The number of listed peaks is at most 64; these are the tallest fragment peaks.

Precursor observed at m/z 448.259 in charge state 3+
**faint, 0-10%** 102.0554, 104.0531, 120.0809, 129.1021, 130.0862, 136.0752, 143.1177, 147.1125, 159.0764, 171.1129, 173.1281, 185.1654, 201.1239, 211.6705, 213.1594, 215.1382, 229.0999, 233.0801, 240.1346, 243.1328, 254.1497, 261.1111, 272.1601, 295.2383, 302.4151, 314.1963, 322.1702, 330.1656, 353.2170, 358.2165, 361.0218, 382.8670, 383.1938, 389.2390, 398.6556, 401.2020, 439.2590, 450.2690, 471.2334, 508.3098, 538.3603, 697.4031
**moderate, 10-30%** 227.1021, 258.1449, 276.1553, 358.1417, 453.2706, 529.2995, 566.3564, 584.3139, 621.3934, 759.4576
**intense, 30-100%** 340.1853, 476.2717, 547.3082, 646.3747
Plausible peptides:
1. LLMPELVASIEK | 0.99
Modified residues: none | Theoretical neutral mass: 1341.7578 Da | Matched intensity: 79% | Bonds covered: 8 of 11 | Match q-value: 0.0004 | Protein match: Malate dehydrogenase (PPAR00522_LOCUS17819, A0A6U0Y689) | Protein positions: 316-327 | Neutral mass: 1341.755 Da | Order not shown by the fragments: L1-M3, P4-E5
Annotation: 147.1125: y1, 276.1553: y2, 389.2390: y3, 476.2717: y4, 547.3082: y5, 646.3747: y6, 759.4576: y7, 358.2165: b3, 584.3139: b5, 697.4031: b6, 129.1021: y1-H2O, 130.0862: y1-NH3, 258.1449: y2-H2O, 529.2995: y5-H2O, 143.1177: internal VA-CO, 159.0764: internal AS, 171.1129: internal VA, 173.1281: internal SI-CO, 185.1654: internal LV-CO, 201.1239: internal SI, 213.1594: internal LV, 215.1382: internal EL-CO, 227.1021: internal PE, 229.0999: internal MP, 243.1328: internal EL, 254.1497: internal ASI-H2O, 272.1601: internal ASI, 330.1656: internal SIE, 340.1853: internal PEL, 358.1417: internal MPE, 401.2020: internal ASIE, 102.0554: imm. E, 104.0531: imm. M

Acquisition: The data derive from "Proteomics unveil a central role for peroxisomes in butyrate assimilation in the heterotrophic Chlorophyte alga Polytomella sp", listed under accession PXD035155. This sample is of Polytomella sp. SAG 198.80 origin. Sample details: strain: SAG 198.80; material: cells; medium: HAP medium with acetate (1 gC/L); time: exponential growth phase. Digest: trypsin. MS used: Q Exactive HF.